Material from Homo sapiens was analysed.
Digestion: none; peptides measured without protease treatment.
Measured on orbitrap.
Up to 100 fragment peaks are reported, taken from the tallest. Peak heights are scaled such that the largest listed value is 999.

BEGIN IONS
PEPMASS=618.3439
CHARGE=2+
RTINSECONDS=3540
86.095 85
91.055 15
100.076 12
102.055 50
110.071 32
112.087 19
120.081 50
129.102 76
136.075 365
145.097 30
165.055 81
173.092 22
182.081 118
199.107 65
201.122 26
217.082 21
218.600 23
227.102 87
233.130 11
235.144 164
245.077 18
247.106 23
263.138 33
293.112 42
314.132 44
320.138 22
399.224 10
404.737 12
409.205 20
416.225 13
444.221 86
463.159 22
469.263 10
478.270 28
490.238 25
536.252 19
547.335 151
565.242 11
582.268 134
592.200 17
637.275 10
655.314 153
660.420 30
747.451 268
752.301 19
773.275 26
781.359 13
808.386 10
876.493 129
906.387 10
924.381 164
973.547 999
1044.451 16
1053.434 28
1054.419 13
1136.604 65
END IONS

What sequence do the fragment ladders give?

With a charge of 2+, the precursor at m/z 618.3439 amounts to 1234.673 Da as a neutral molecule.

y ladder as read from the C-terminus, with water plus a proton (19.018) as the base:
y(n) 547.335: +528.317 = a gap (residues unknown)
y(n) 660.420: +113.085 = L/I
y(n) 747.451: +87.031 = S
y(n) 876.493: +129.042 = E
y(n) 973.547: +97.054 = P
y(n) 1136.604: +163.057 = Y
Mass difference, last y ion to MH+: 99.08 = V

Partial sequence: VYPESL[528.317 Da]. Read L as L or I.

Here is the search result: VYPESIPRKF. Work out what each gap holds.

PRKF weighs 528.317, for the gap of 528.317.
Total: 1234.671 Da calculated, 1234.673 Da from the precursor.

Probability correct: 99%
Identified fragments: y4 = 547.335 | y5 = 660.420 | y6 = 747.451 | y7 = 876.493 | y8 = 973.547 | y9 = 1136.604 | b2 = 263.138 | y8-H2O++ = 478.270 | a2 = 235.144 | internal-PE-CO = 199.107 | internal-SI = 201.122 | internal-ES = 217.082 | internal-PE = 227.102 | internal-PES = 314.132 | immonium L/I = 86.095 | immonium E = 102.055 | immonium R-NH3 = 112.087 | immonium F = 120.081 | immonium Y = 136.075